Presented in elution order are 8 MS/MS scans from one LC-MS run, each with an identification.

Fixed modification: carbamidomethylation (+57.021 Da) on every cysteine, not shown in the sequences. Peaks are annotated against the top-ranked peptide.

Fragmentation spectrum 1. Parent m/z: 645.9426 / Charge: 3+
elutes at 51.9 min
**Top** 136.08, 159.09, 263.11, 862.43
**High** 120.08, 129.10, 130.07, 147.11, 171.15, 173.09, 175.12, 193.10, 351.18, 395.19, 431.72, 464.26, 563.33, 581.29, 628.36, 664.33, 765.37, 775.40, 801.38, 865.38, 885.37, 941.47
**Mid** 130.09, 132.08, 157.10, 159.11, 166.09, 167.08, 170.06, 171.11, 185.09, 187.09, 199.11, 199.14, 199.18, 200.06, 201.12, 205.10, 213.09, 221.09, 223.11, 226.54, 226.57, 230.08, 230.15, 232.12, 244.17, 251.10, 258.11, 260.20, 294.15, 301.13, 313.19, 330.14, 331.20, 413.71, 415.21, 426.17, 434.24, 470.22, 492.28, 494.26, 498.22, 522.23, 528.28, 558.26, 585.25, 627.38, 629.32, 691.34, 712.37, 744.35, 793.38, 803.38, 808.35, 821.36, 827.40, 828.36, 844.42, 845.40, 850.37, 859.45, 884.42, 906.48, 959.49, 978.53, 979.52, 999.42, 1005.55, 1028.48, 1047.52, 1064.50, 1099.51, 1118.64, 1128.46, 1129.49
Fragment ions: 147.11 [y1 +K], 294.15 [y2 +M[+15.9949]], 395.19 [y3 +T], 558.26 [y4 +Y], 808.35 [y6 +YS], 865.38 [y7 +G], 498.22 [b4], 585.25 [b5 +S], 828.36 [b7 +WG], 885.37 [b8 +G], 1128.46 [b10 +WG], 129.10 [y1-H2O], 130.09 [y1-NH3], 230.15 [y2-CH4SO], 331.20 [y3-CH4SO], 494.26 [y4-CH4SO], 581.29 [y5-CH4SO], 744.35 [y6-CH4SO], 801.38 [y7-CH4SO], 821.36 [b8-CH4SO], 470.22 [a4], 301.13 [internal WGG], 136.08 [Y immonium], 159.09 [W immonium]
Peptide: VM[+15.9949]NHSWGGWGYSYTM[+15.9949]K - near certain
Theoretical neutral mass: 1934.8080 Da
Mass error: -1.0 ppm
Intensity explained: 33%

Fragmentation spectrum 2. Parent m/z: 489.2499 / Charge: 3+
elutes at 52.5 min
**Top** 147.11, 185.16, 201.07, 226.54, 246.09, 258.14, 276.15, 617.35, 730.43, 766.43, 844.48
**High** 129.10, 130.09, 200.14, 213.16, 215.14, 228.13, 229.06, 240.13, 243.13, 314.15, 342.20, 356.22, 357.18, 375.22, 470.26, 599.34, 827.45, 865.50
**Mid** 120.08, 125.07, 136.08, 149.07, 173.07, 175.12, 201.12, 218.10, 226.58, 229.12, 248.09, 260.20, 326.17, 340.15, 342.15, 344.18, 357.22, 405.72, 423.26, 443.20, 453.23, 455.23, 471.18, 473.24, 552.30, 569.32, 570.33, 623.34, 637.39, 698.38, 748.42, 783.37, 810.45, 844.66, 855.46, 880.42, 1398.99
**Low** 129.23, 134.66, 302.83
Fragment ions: 147.11 [y1 +K], 276.15 [y2 +E], 623.34 [y5 +ISF], 783.37 [y6 +C], 880.42 [y7 +P], 200.14 [b2 +KA], 473.24 [b5 +GDT], 129.10 [y1-H2O], 130.09 [y1-NH3], 258.14 [y2-H2O], 240.13 [b3-NH3], 120.08 [b3-H2O++], 455.23 [b5-H2O]
Peptide: KAGDTIPCISFEK - near certain
Theoretical neutral mass: 1464.7283 Da
Mass error: -0.3 ppm
Intensity explained: 20%
Probable co-eluting peptide: IVETLYIK, 2+, precursor 489.80. Ions: 213.16 [b2], 260.20 [y2], 342.20 [b3], 423.26 [y3], 637.39 [y5], 766.43 [y6], 865.50 [y7]

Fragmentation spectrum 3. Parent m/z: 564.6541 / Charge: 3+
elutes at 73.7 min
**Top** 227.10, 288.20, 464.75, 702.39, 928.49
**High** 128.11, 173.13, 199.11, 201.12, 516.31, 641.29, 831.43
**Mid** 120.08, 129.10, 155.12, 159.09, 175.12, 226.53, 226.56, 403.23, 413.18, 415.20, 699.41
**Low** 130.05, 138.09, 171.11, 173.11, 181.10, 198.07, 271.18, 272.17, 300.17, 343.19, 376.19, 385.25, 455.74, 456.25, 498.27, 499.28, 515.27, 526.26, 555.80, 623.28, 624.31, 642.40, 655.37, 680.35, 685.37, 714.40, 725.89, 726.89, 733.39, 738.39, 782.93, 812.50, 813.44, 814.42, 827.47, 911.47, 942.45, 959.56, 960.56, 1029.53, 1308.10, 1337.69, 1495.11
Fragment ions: 175.12 [y1 +R], 272.17 [y2 +P], 385.25 [y3 +L], 642.40 [y5 +KE], 699.41 [y6 +G], 812.50 [y7 +I], 959.56 [y8 +F], 725.89 [y12++], 733.39 [b6], 702.39 [b12-NH3++], 120.08 [F immonium], 960.56 [y8 M+1]
Peptide: KIDFTQFIGKELPR - very likely
Theoretical neutral mass: 1690.9406 Da
Mass error: -0.1 ppm
Intensity explained: 15%
Probable co-eluting peptide: VTPEWLDIR, 2+, precursor 564.81. Ions: 201.12 [b2], 288.20 [y2], 403.23 [y3], 516.31 [y4], 831.43 [y6], 928.49 [y7], 1029.53 [y8]

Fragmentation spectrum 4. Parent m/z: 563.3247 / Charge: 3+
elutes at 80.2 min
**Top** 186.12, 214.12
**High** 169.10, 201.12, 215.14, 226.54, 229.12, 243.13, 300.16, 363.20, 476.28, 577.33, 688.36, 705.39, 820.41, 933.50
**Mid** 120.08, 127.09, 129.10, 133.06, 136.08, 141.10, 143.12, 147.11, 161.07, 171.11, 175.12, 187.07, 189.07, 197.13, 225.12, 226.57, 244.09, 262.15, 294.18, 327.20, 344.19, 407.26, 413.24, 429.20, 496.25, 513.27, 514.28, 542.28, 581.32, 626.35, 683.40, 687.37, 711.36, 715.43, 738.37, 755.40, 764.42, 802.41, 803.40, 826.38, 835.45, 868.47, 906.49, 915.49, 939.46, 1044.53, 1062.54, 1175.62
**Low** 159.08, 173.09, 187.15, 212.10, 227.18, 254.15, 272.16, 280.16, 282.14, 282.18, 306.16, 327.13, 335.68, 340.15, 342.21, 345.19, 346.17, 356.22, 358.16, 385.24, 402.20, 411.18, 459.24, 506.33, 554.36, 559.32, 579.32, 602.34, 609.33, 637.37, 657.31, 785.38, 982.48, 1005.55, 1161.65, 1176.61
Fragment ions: 147.11 [y1 +K], 294.18 [y2 +F], 407.26 [y3 +L], 506.33 [y4 +V], 764.42 [y6 +EE], 835.45 [y7 +A], 906.49 [y8 +A], 1005.55 [y9 +V], 1161.65 [y11 +GV], 581.32 [y11++], 229.12 [b2 +VE], 342.21 [b3 +I], 683.40 [b7], 129.10 [y1-H2O], 201.12 [a2], 120.08 [F immonium]
Peptide: VEIGKGVVAAEEVLFK - very likely
Theoretical neutral mass: 1686.9556 Da
Mass error: -2.0 ppm
Intensity explained: 13%

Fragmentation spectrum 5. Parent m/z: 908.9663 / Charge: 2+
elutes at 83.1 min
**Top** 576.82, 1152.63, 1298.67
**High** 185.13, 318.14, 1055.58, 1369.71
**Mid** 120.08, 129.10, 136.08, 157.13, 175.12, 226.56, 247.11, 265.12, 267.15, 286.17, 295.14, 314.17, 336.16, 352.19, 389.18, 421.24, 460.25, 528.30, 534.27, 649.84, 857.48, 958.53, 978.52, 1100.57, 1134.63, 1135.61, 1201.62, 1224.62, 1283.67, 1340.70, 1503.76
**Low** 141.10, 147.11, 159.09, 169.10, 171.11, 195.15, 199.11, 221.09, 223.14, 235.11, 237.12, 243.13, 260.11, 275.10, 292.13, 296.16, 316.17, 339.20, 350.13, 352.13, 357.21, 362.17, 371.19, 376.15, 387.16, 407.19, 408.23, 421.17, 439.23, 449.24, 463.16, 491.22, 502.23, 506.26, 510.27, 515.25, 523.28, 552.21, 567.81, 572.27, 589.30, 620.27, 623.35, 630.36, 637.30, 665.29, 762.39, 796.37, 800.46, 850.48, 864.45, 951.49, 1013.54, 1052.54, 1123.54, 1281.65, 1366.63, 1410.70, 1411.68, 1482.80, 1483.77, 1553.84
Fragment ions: 175.12 [y1 +R], 460.25 [y4 +GID], 630.36 [y6 +GI], 800.46 [y8 +GL], 857.48 [y9 +G], 958.53 [y10 +T], 1055.58 [y11 +P], 528.30 [y11++], 1152.63 [y12 +P], 576.82 [y12++], 1283.67 [y13 +M], 1340.70 [y14 +G], 1503.76 [y15 +Y], 185.13 [b2 +AL], 314.17 [b3 +E], 1134.63 [y12-H2O], 1135.61 [y12-NH3], 567.81 [y12-H2O++], 296.16 [b3-H2O], 157.13 [a2], 286.17 [a3], 171.11 [internal GL], 199.11 [internal PT], 221.09 [internal YG], 243.13 [internal LE], 350.13 [internal EYG], 352.13 [internal YGM], 523.28 [internal PPTGGL], 136.08 [Y immonium]
Peptide: ALEYGMPPTGGLGIGIDR - near certain
Theoretical neutral mass: 1815.9189 Da
Mass error: -0.5 ppm
Intensity explained: 48%
Probable co-eluting peptide: YTAIAPTSYNILAYTR, 2+, precursor 909.47. Ions: 265.12 [b2], 336.16 [b3], 439.23 [y3], 449.24 [b4], 510.27 [y4], 623.35 [y5], 1013.54 [y8], 1100.57 [y9], 1201.62 [y10], 1298.67 [y11], 1369.71 [y12], 1553.84 [y14]

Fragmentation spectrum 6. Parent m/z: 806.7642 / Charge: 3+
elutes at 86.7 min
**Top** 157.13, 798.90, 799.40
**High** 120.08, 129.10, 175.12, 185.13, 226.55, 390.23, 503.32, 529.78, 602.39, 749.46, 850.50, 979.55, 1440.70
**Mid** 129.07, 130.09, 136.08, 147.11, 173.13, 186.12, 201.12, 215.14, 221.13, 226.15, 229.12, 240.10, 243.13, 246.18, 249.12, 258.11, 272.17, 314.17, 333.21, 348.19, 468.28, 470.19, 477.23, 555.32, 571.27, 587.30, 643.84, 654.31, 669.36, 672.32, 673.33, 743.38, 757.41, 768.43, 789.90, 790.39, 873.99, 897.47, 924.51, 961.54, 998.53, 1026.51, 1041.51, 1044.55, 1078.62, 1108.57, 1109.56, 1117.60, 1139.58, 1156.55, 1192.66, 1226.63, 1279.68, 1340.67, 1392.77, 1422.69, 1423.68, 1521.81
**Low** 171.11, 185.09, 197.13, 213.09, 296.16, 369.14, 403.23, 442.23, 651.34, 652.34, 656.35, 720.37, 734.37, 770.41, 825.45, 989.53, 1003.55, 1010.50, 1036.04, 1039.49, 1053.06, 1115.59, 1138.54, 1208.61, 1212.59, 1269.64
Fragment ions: 147.11 [y1 +K], 246.18 [y2 +V], 333.21 [y3 +S], 390.23 [y4 +G], 503.32 [y5 +I], 602.39 [y6 +V], 749.46 [y7 +F], 850.50 [y8 +T], 979.55 [y9 +E], 1078.62 [y10 +V], 1192.66 [y11 +N], 1279.68 [y12 +S], 1392.77 [y13 +L], 1521.81 [y14 +E], 825.45 [y15++ +K], 873.99 [y16++ +P], 924.51 [y17++ +T], 1053.06 [y19++ +QE], 1117.60 [y20++ +E], 185.13 [b2 +AL], 314.17 [b3 +E], 442.23 [b4 +Q], 571.27 [b5 +E], 672.32 [b6 +T], 897.47 [b8 +PK], 1026.51 [b9 +E], 1139.58 [b10 +L], 1226.63 [b11 +S], 1340.67 [b12 +N], 720.37 [b13++ +V], 129.10 [y1-H2O], 130.09 [y1-NH3], 961.54 [y9-H2O], 1044.55 [y19-NH3++], 1108.57 [y20-H2O++], 296.16 [b3-H2O], 654.31 [b6-H2O], 1208.61 [b11-H2O], 1422.69 [b13-NH3], 157.13 [a2], 171.11 [internal IG], 173.13 [internal LS-CO], 201.12 [internal LS], 215.14 [internal LE-CO], 221.13 [internal TF-CO], 226.15 [internal PK], 229.12 [internal VE], 240.10 [internal EQ-H2O], 243.13 [internal LE], 249.12 [internal TF], 258.11 [internal EQ], 348.19 [internal TFV], 468.28 [internal PKEL], 477.23 [internal VETF], 555.32 [internal PKELS], 669.36 [internal PKELSN], 120.08 [F immonium], 1423.68 [b13-NH3 M+1]
Peptide: ALEQETPKELSNVETFVIGSVK - near certain
Theoretical neutral mass: 2417.2690 Da
Mass error: +0.7 ppm
Intensity explained: 59%

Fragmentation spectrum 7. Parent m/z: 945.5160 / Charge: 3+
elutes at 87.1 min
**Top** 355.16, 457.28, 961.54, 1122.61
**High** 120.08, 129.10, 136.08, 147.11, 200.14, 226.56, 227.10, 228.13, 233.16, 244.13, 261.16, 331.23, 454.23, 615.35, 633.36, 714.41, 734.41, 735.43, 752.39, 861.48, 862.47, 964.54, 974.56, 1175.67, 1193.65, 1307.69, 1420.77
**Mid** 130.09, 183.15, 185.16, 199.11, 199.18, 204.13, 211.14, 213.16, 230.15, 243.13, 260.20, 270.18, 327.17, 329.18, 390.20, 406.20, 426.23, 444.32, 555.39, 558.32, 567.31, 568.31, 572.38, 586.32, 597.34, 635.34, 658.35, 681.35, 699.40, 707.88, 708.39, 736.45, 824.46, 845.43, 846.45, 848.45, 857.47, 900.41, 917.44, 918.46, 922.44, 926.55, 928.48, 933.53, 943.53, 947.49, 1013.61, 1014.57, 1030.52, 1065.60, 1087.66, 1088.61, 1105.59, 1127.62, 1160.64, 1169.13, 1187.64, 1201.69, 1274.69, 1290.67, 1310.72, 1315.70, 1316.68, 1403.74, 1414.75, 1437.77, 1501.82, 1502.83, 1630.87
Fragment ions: 147.11 [y1 +K], 260.20 [y2 +L], 331.23 [y3 +A], 444.32 [y4 +L], 572.38 [y5 +Q], 735.43 [y6 +Y], 964.54 [y8 +TQ], 1065.60 [y9 +T], 1122.61 [y10 +G], 1193.65 [y11 +A], 597.34 [y11++], 1307.69 [y12 +N], 1420.77 [y13 +L], 824.46 [y15++ +QV], 228.13 [b2 +NI], 329.18 [b3 +T], 457.28 [b4 +K], 586.32 [b5 +E], 699.40 [b6 +L], 862.47 [b7 +Y], 961.54 [b8 +V], 1187.64 [b10 +PE], 1315.70 [b11 +Q], 658.35 [b11++], 1414.75 [b12 +V], 707.88 [b12++], 129.10 [y1-H2O], 130.09 [y1-NH3], 1105.59 [y10-NH3], 1290.67 [y12-NH3], 1403.74 [y13-NH3], 1501.82 [y14-H2O], 1502.83 [y14-NH3], 1630.87 [y15-NH3], 568.31 [b5-H2O], 845.43 [b7-NH3], 943.53 [b8-H2O], 848.45 [b15-NH3++], 200.14 [a2], 558.32 [a5], 185.16 [internal VL-CO], 199.11 [internal PE-CO], 213.16 [internal VL], 227.10 [internal PE], 230.15 [internal TK], 243.13 [internal EL], 355.16 [internal PEQ], 406.20 [internal ELY], 454.23 [internal VPEQ], 567.31 [internal PEQVL], 681.35 [internal PEQVLN], 136.08 [Y immonium]
Peptide: NITKELYVPEQVLNAGTTQYQLALK - near certain
Theoretical neutral mass: 2833.5226 Da
Mass error: +1.3 ppm
Intensity explained: 62%

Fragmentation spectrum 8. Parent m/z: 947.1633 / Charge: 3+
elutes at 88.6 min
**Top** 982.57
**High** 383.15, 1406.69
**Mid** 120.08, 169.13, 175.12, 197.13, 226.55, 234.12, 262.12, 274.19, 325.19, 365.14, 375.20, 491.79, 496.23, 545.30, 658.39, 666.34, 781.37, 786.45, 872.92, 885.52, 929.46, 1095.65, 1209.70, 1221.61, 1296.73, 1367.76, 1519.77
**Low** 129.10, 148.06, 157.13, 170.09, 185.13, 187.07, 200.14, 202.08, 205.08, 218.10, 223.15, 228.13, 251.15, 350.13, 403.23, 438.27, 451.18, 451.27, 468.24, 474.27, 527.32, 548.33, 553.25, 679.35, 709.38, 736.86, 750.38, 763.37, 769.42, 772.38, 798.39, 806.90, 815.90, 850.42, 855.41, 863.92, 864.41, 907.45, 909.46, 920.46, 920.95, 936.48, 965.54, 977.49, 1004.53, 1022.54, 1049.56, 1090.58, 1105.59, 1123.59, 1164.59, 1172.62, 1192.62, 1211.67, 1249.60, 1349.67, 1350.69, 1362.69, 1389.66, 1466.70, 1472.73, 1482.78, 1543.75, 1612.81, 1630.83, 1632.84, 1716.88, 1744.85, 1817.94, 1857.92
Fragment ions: 175.12 [y1 +R], 274.19 [y2 +V], 403.23 [y3 +E], 474.27 [y4 +A], 545.30 [y5 +A], 658.39 [y6 +I], 786.45 [y7 +Q], 885.52 [y8 +V], 982.57 [y9 +P], 491.79 [y9++], 1095.65 [y10 +L], 548.33 [y10++], 1209.70 [y11 +N], 1296.73 [y12 +S], 1367.76 [y13 +A], 1482.78 [y14 +D], 1716.88 [y16 +SF], 1817.94 [y17 +T], 383.15 [b3 +NMH], 496.23 [b4 +I], 666.34 [b6 +GI], 781.37 [b7 +D], 909.46 [b8 +K], 1022.54 [b9 +I], 1123.59 [b10 +T], 679.35 [b12++ +SF], 1472.73 [b13 +D], 736.86 [b13++], 1543.75 [b14 +A], 772.38 [b14++], 815.90 [b15++ +S], 872.92 [b16++ +N], 1857.92 [b17 +L], 929.46 [b17++], 769.42 [y7-NH3], 965.54 [y9-NH3], 365.14 [b3-H2O], 1004.53 [b9-H2O], 1105.59 [b10-H2O], 1192.62 [b11-H2O], 763.37 [b14-H2O++], 863.92 [b16-H2O++], 864.41 [b16-NH3++], 920.46 [b17-H2O++], 920.95 [b17-NH3++], 218.10 [a2], 468.24 [a4], 157.13 [internal IA-CO], 169.13 [internal PV-CO], 185.13 [internal IA], 187.07 [internal DA], 197.13 [internal PV], 200.14 [internal NL-CO], 202.08 [internal SN], 223.15 [internal HI-CO], 228.13 [internal NL], 251.15 [internal HI], 325.19 [internal NLP], 350.13 [internal SFD], 438.27 [internal LPVQ], 451.18 [internal TSFD], 120.08 [F immonium]
Peptide: NMHIGIDKITSFDASNLPVQIAAEVR - near certain
Theoretical neutral mass: 2838.4698 Da
Mass error: -0.6 ppm
Intensity explained: 73%

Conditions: The sample under study is from Fervidobacterium pennivorans DSM 9078. Recorded for this sample: strain: DSM 9078; genome: CP003260. The peptides result from digestion with trypsin. Instrument: Orbitrap Exploris 480.